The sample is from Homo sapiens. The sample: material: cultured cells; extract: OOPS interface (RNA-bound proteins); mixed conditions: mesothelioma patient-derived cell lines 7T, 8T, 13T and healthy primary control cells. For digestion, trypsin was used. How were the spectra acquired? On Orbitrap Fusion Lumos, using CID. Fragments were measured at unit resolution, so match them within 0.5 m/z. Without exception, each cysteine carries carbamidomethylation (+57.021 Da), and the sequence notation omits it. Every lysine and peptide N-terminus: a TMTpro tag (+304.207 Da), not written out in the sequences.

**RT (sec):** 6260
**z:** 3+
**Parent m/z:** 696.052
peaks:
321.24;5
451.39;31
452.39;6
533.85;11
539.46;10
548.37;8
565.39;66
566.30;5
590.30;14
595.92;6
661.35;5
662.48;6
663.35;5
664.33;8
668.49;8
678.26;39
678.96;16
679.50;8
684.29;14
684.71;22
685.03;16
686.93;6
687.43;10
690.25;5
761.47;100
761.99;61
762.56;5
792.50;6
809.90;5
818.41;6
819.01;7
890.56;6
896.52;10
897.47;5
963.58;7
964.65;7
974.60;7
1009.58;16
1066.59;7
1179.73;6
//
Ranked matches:
1. EEFWLGLDNLNK: firm
Mods: only the fixed ones; Intensity explained: 54%; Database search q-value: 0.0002; Protein: Tenascin (TNC, P24821); Protein positions: 2052-2063; Organism: Homo sapiens; Stretches of unproven order: E1-W4, N9-L10
Fragment assignments:
y1 451.39
y1 iso1 452.39
b6^2 533.85
y7^2 539.46
y2-17 548.37
y2 565.39
y2 iso1 566.30
b7^2 590.30
y8^2 595.92
parent-18^3 690.25
b10^2 761.47
y4 792.50
y5-17 890.56
b4 896.52
b4 iso1 897.47
b5 1009.58
b6 1066.59
b7 1179.73